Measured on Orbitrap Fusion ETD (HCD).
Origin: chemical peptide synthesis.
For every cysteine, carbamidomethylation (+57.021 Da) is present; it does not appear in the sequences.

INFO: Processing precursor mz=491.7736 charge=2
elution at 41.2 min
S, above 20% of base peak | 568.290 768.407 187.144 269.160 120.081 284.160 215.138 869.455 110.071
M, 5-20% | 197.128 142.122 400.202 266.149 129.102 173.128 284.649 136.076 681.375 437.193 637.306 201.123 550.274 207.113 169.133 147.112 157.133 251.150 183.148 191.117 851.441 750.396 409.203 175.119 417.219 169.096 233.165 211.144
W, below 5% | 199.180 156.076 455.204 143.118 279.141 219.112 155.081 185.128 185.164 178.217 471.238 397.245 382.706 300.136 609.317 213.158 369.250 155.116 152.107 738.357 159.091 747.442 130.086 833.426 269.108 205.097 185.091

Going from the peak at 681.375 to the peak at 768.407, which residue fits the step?
The distance between the peaks is 87.032, which fits the residue mass of serine (S), 87.032.

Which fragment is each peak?
269.16: y2; 400.20: y3; 471.24: y4; 568.29: y5; 284.65: y5^2; 681.38: y6; 768.41: y7; 869.46: y8; 215.14: b2; 851.44: b8; 251.15: y2-H2O; 750.40: y7-H2O; 197.13: b2-H2O; 284.16: b3-H2O; 397.25: b4-H2O; 833.43: b8-H2O; 417.22: b8-H2O^2; 187.14: a2; 169.10: internal-PA; 173.13: internal-SL-CO; 183.15: internal-LP-CO; 201.12: internal-SL; 211.14: internal-LP; 269.11: internal-MH; 300.14: internal-PAM; 437.19: internal-PAMH; 110.07: Imm-H

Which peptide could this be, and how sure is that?
ITSLPAMHL, 0.99